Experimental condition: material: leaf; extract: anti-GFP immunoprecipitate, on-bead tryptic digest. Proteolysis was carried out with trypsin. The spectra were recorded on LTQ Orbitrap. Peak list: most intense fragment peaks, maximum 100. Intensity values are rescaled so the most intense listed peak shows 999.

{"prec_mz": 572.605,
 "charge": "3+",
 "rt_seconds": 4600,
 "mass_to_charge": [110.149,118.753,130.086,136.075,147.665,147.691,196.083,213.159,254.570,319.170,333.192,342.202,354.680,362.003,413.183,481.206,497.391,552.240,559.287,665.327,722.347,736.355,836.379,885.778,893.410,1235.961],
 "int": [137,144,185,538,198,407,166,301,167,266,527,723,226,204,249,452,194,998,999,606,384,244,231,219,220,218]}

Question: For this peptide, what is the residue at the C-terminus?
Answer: Lysine, symbol K.

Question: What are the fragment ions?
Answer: 130.086: y1-NH3; 136.075: Imm-Y; 333.192: y2; 413.183: internal-PEW; 481.206: b4; 552.240: b5; 559.287: y4; 665.327: b6; 722.347: y5; 736.355: b7; 836.379: y6; 893.410: y7

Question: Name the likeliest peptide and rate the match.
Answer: DLHDAIASGNYPEWK
Confidence: 0.99
Other possibilities: nothing close